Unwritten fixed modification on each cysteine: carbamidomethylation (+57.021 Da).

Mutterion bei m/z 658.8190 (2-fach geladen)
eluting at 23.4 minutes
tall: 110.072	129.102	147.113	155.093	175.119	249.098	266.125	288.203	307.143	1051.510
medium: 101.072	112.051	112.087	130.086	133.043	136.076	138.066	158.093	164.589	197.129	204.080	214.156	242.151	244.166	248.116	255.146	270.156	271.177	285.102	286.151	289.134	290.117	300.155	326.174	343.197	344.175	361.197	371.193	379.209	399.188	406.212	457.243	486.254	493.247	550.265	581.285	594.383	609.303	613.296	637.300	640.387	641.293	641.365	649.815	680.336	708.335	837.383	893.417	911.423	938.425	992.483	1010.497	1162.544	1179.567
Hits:
* HQLTEASGSVCK	0.99
Formula: C53H89N17O20S
Theoretical neutral mass: 1315.6190 Da
Explained intensity: 60%
Backbone bonds with an ion: 11 of 11
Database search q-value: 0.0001
Protein match: Vitellogenin-2 (vit-2, P05690)
Protein's organism: Caenorhabditis elegans
Measured neutral mass: 1315.623 Da
Fragment ions: 110.07 (H immonium), 307.14 (y2), 266.13 (b2), 147.11 (y1), 1051.51 (y10), 249.10 (b2-17), 129.10 (y1-18), 938.43 (y9), 133.04 (C(cam) immonium), 130.09 (y1-17), 637.30 (y6), 361.20 (b3-18), 708.34 (y7), 379.21 (b3), 242.15 (int QL), 1179.57 (y11), 911.42 (b9), 343.20 (int QLT), 550.27 (y5), 406.21 (y3), 837.38 (y8), 609.30 (b5), 581.29 (y11-18^2), 248.12 (b2-18), 893.42 (b9-18), 289.13 (y2-18), 992.48 (b10-18), 1162.54 (y11-17), 493.25 (y4), 1010.50 (b10), 214.16 (int QL-28), 649.82 (p-18^2), 290.12 (y2-17), 680.34 (b6), 101.07 (Q immonium)

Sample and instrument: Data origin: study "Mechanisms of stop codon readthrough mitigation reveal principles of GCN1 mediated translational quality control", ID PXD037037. The study covers Caenorhabditis elegans and Homo sapiens. The protease here was trypsin. Setup: Q Exactive HF, HCD.